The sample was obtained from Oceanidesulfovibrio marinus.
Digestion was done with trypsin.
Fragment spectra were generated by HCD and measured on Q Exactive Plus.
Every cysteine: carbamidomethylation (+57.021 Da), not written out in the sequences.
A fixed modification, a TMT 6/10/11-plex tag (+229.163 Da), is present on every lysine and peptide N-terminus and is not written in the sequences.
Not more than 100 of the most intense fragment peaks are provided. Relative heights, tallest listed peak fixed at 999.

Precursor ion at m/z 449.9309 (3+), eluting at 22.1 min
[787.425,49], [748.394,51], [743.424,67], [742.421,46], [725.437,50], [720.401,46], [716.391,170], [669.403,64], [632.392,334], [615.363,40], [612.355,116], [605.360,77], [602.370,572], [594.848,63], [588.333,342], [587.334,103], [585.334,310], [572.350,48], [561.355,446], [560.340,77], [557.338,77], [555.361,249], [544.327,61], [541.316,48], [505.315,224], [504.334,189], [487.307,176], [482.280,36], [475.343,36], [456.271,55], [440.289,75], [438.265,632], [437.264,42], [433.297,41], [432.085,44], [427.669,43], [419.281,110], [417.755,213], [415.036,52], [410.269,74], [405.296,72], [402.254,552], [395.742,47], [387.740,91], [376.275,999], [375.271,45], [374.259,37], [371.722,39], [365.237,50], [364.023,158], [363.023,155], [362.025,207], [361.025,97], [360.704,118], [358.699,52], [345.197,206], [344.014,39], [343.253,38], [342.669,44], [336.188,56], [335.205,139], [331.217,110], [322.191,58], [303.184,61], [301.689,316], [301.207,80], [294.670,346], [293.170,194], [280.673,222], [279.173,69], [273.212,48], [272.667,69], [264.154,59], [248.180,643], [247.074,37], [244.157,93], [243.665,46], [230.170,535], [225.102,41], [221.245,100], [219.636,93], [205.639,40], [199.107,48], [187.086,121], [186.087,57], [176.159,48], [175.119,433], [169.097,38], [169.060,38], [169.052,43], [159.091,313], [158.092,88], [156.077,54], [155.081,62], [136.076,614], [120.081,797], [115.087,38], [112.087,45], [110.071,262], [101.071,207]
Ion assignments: y1 +K = 376.275, y2 +Q = 504.334, y3 +G = 561.355, y4 +A = 632.392, b1 +T = 331.217, b2 +A = 402.254, b3 +W = 588.333, b4 +Q = 716.391, b5 +A = 787.425, y2-NH3 = 487.307, y2-NH3²⁺ = 244.157, y3-NH3 = 544.327, y3-NH3²⁺ = 272.667, y4-NH3 = 615.363, y5-NH3 = 743.424, a2 = 374.259, a3 = 560.340, imm(Q) = 101.071, imm(W) = 159.091, whole tag = 230.170
First choice: TAWQAGQK (99%)
Modifications: only the fixed ones | Theoretical neutral mass: 1346.7712 Da | Cleavages seen: 7 of 7 | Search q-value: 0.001 | From protein: Tetratricopeptide repeat-containing protein (DQK91_15365, A0A6P1ZDR7) | Position in protein: 170-177 | Species: Oceanidesulfovibrio marinus